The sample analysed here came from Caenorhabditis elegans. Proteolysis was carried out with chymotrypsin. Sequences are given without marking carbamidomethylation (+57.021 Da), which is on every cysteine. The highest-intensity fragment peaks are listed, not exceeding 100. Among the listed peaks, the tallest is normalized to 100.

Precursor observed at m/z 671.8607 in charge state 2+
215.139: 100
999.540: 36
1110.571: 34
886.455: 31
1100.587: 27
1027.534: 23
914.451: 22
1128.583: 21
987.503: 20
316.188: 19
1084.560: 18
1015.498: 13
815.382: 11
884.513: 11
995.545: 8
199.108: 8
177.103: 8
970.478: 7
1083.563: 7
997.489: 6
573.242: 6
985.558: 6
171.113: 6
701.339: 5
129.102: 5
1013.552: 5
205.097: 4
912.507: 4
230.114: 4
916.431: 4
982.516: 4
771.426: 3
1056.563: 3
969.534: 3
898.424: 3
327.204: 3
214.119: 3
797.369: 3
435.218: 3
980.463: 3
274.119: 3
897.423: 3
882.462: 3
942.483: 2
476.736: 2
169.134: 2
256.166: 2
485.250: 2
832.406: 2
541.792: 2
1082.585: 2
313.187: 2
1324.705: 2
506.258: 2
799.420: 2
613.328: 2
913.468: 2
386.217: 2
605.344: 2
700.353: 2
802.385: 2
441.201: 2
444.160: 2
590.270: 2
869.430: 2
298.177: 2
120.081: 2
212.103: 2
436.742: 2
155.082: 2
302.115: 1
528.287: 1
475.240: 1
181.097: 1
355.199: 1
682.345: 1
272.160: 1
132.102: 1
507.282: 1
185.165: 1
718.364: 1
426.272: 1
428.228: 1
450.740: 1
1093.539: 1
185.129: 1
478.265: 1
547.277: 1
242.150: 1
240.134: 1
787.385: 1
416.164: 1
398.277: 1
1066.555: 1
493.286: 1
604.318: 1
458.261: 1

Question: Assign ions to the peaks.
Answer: y2 at 215.139; y3 at 316.188; b2 at 302.115; b4 at 573.242; b5 at 701.339; b6 at 815.382; b7 at 914.451; b8 at 1027.534; b9 at 1128.583; y3-H2O at 298.177; y10-H2O 2+ at 605.344; b6-H2O at 797.369; b7-NH3 at 897.423; b9-H2O at 1110.571; b10-H2O 2+ at 604.318; a2 at 274.119; a6 at 787.385; a7 at 886.455; a8 at 999.540; a9 at 1100.587; internal TP-CO at 171.113; internal TP-H2O at 181.097; internal TP at 199.108; internal NV at 214.119; internal NVI at 327.204

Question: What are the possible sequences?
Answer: DWRDKNVITPV
Assignment confidence: high
Next best: none close

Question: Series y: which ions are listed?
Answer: y2 and y3.

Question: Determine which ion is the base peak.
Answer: m/z 215.139 is assigned as y2, that is, the last 2 residues (PV), charge 1+.